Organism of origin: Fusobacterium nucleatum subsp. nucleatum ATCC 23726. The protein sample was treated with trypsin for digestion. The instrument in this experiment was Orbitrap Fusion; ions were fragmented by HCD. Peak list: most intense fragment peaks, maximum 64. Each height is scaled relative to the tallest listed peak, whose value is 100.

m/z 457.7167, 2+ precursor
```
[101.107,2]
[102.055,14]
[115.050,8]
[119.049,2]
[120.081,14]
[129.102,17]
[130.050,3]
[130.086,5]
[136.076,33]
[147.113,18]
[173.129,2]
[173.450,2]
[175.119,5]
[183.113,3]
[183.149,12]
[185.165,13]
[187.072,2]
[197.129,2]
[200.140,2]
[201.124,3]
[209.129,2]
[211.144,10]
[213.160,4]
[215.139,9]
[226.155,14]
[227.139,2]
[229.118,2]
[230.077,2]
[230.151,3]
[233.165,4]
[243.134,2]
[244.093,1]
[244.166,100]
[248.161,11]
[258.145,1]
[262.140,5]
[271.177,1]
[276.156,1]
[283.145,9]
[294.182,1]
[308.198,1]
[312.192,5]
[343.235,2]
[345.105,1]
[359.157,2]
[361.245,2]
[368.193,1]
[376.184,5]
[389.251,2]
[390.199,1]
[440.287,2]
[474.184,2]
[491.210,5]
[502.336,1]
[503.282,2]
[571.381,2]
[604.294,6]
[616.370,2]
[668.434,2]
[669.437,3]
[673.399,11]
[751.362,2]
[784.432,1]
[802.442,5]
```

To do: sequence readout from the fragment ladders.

The precursor, m/z 457.7167 with charge state 2+, has neutral mass 913.419 Da.

y series, C-terminal end first, starting from the mass of water plus a proton (19.018):
y1 147.113: +128.095 = K
y2 262.140: +115.027 = D
y3 376.184: +114.044 = N
y4 491.210: +115.026 = D
y5 604.294: +113.084 = L/I
y6 751.362: +147.068 = F
The gap from the last y ion to the whole peptide (MH+) is 163.06, which corresponds to Y

YFLDNDK, calculated mass 913.418 Da, is the peptide that was matched. The mass differences alone cannot distinguish L from I.

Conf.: firm
Identified fragments: immonium Y = 136.076 | y_1+ = 147.113 | y_1-H2O+ = 129.102 | immonium F = 120.081 | a_2+ = 283.145 | y_5+ = 604.294 | y_3+ = 376.184 | y_1-NH3+ = 130.086 | y_4+ = 491.210 | y_2+ = 262.140 | y_3-NH3+ = 359.157 | immonium K = 101.107 | y_6+ = 751.362 | y_4-NH3+ = 474.184 | internal-DND = 345.105
Looks chimeric with: LEGNITIR, charge 2, m/z 458.27; its peaks: y_1+ = 175.119 | b_2+ = 243.134 | y_3+ = 389.251 | y_4+ = 502.336 | y_6+ = 673.399 | y_7+ = 802.442